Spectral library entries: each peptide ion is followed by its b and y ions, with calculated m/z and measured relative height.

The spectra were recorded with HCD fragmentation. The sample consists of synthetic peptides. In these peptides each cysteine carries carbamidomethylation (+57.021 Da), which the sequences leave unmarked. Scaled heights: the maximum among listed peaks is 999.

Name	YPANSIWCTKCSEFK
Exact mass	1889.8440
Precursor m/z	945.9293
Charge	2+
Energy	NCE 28
#m/z (Th) | Relative | ion
147.11 | 80 | y1
261.12 | 190 | b2
294.18 | 330 | y2
332.16 | 150 | b3
446.20 | 130 | b4
510.26 | 90 | y4
533.24 | 100 | b5
611.29 | 50 | b10 2+
646.32 | 210 | b6
670.29 | 240 | y5
723.33 | 70 | y11 2+
780.35 | 290 | y12 2+
798.38 | 110 | y6
815.87 | 270 | y13 2+
832.40 | 100 | b7
864.40 | 999 | y14 2+
872.88 | 110 | b14 2+
899.43 | 210 | y7
992.43 | 60 | b8
1059.46 | 360 | y8
1221.57 | 80 | b10
1245.54 | 939 | y9
1358.62 | 240 | y10
1381.60 | 50 | b11
1445.66 | 230 | y11
1559.70 | 170 | y12
1597.68 | 180 | b13
1630.74 | 230 | y13
$$$$

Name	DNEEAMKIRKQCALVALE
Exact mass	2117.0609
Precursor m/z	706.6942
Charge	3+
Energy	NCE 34
#m/z (Th) | Relative | ion
148.06 | 999 | y1
230.08 | 350 | b2
261.14 | 549 | y2
332.18 | 50 | y3
359.12 | 170 | b3
488.16 | 110 | b4
559.20 | 110 | b5
650.87 | 30 | y11 2+
690.24 | 30 | b6
787.87 | 100 | b13 2+
844.42 | 200 | b14 2+
893.95 | 180 | b15 2+
903.46 | 20 | y8
929.47 | 300 | b16 2+
931.42 | 30 | b8
986.01 | 30 | b17 2+
1300.74 | 20 | y11
$$$$

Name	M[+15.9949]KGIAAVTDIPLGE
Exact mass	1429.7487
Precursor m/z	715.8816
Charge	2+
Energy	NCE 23
#m/z (Th) | Relative | ion
205.08 | 42 | y2
276.14 | 11 | b2
415.22 | 999 | y4
446.24 | 42 | b4
452.23 | 32 | b9 2+
508.78 | 42 | b10 2+
517.28 | 53 | b5
528.30 | 32 | y5
557.30 | 85 | b11 2+
588.32 | 64 | b6
613.84 | 85 | b12 2+
642.36 | 32 | y13 2+
643.33 | 21 | y6
687.39 | 138 | b7
744.38 | 74 | y7
788.43 | 21 | b8
843.45 | 21 | y8
903.46 | 64 | b9
914.48 | 21 | y9
985.52 | 11 | y10
1016.54 | 489 | b10
1226.68 | 11 | b12
$$$$

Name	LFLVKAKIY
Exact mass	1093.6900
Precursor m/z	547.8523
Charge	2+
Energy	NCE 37
#m/z (Th) | Relative | ion
182.08 | 300 | y1
261.16 | 999 | b2
295.17 | 110 | y2
311.70 | 40 | y5 2+
361.23 | 60 | y6 2+
374.24 | 230 | b3
400.77 | 30 | b7 2+
417.78 | 110 | y7 2+
423.26 | 180 | y3
473.31 | 40 | b4
491.31 | 140 | y8 2+
494.30 | 210 | y4
622.39 | 390 | y5
672.44 | 80 | b6
721.46 | 230 | y6
800.54 | 80 | b7
834.54 | 140 | y7
913.62 | 20 | b8
981.61 | 30 | y8
$$$$

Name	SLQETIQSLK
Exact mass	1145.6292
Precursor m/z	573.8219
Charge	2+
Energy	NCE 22
#m/z (Th) | Relative | ion
147.11 | 60 | y1
201.12 | 370 | b2
260.20 | 30 | y2
329.18 | 170 | b3
345.21 | 20 | y6 2+
347.23 | 190 | y3
458.22 | 90 | b4
473.76 | 999 | y8 2+
475.29 | 190 | y4
530.31 | 70 | y9 2+
559.27 | 40 | b5
588.37 | 140 | y5
672.36 | 30 | b6
689.42 | 270 | y6
800.41 | 50 | b7
818.46 | 529 | y7
946.52 | 519 | y8
$$$$

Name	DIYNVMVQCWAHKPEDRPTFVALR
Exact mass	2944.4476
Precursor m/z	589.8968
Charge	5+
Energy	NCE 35
#m/z (Th) | Relative | ion
175.12 | 440 | y1
229.12 | 480 | b2
392.18 | 80 | b3
476.94 | 40 | y12 3+
480.29 | 280 | y8 2+
506.22 | 120 | b4
522.62 | 120 | y13 3+
537.81 | 360 | y9 2+
546.30 | 80 | y14 3+
602.33 | 40 | y10 2+
605.29 | 120 | b5
650.85 | 999 | y11 2+
661.67 | 440 | y16 3+
704.36 | 440 | y17 3+
714.90 | 400 | y12 2+
736.33 | 80 | b6
737.38 | 759 | y18 3+
781.06 | 719 | y19 3+
783.43 | 400 | y13 2+
803.48 | 80 | y7
814.08 | 320 | y20 3+
818.95 | 320 | y14 2+
852.10 | 80 | y21 3+
911.99 | 200 | y15 2+
992.00 | 240 | y16 2+
1056.03 | 80 | y17 2+
1105.57 | 40 | y18 2+
$$$$

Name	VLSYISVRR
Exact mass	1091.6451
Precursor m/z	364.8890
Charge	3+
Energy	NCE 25
#m/z (Th) | Relative | ion
175.12 | 60 | y1
213.16 | 60 | b2
315.71 | 30 | y5 2+
397.24 | 70 | y6 2+
440.75 | 999 | y7 2+
497.30 | 460 | y8 2+
517.32 | 40 | y4
630.40 | 20 | y5
$$$$

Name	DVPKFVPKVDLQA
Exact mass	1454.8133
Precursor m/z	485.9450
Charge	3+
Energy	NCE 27
#m/z (Th) | Relative | ion
215.10 | 888 | b2
218.11 | 83 | y2
312.16 | 28 | b3
343.70 | 28 | b6 2+
385.72 | 55 | y7 2+
440.25 | 139 | b4
456.27 | 250 | b8 2+
505.81 | 83 | b9 2+
563.32 | 999 | b10 2+
587.32 | 555 | b5
619.86 | 583 | b11 2+
621.37 | 222 | y11 2+
683.89 | 166 | b12 2+
686.39 | 777 | b6
770.44 | 166 | y7
783.44 | 28 | b7
911.53 | 55 | b8
$$$$

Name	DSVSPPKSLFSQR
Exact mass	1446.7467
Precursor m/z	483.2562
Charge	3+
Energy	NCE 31
#m/z (Th) | Relative | ion
175.12 | 120 | y1
203.07 | 150 | b2
302.13 | 40 | b3
303.18 | 20 | y2
389.17 | 30 | b4
390.21 | 100 | y3
433.25 | 40 | y7 2+
481.77 | 280 | y8 2+
530.30 | 999 | y9 2+
537.28 | 130 | y4
573.82 | 460 | y10 2+
623.35 | 80 | y11 2+
650.36 | 60 | y5
666.87 | 20 | y12 2+
737.39 | 200 | y6
798.40 | 20 | b8
865.49 | 60 | y7
911.48 | 10 | b9
962.54 | 340 | y8
1059.59 | 10 | y9
$$$$

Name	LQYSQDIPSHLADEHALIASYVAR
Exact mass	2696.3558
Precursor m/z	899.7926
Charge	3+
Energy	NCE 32
#m/z (Th) | Relative | ion
175.12 | 90 | y1
242.15 | 839 | b2
246.16 | 40 | y2
345.22 | 30 | y3
405.21 | 120 | b3
492.25 | 40 | b4
508.29 | 50 | y4
550.81 | 60 | y10 2+
585.28 | 20 | b10 2+
595.32 | 130 | y5
615.34 | 40 | y11 2+
666.36 | 340 | y6
672.85 | 20 | y12 2+
708.37 | 40 | y13 2+
735.33 | 70 | b6
764.91 | 60 | y14 2+
779.44 | 280 | y7
833.44 | 190 | y15 2+
848.41 | 30 | b7
867.91 | 30 | b15 2+
876.96 | 80 | y16 2+
892.53 | 310 | y8
903.43 | 40 | b16 2+
925.48 | 999 | y17 2+
959.97 | 30 | b17 2+
963.56 | 320 | y9
982.02 | 210 | y18 2+
1039.54 | 120 | y19 2+
1095.54 | 100 | b20 2+
1100.62 | 150 | y10
1103.57 | 40 | y20 2+
1147.08 | 200 | y21 2+
1228.61 | 280 | y22 2+
1344.69 | 100 | y12
1415.73 | 190 | y13
1468.71 | 30 | b13
1528.81 | 90 | y14
1597.75 | 20 | b14
1665.87 | 20 | y15
1752.90 | 20 | y16
1849.96 | 90 | y17
$$$$

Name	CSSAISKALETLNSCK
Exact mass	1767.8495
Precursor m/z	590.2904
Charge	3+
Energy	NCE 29
#m/z (Th) | Relative | ion
147.11 | 230 | y1
248.07 | 370 | b2
307.14 | 90 | y2
335.10 | 120 | b3
361.68 | 20 | y6 2+
394.18 | 190 | y3
403.20 | 80 | b8 2+
406.14 | 110 | b4
459.74 | 20 | b9 2+
508.22 | 340 | y4
519.22 | 60 | b5
582.31 | 100 | y10 2+
621.30 | 240 | y5
625.82 | 450 | y11 2+
682.37 | 320 | y12 2+
717.88 | 300 | y13 2+
722.35 | 529 | y6
761.40 | 999 | y14 2+
804.92 | 440 | y15 2+
851.39 | 460 | y7
918.47 | 30 | b9
964.48 | 330 | y8
1035.51 | 330 | y9
1250.64 | 70 | y11
$$$$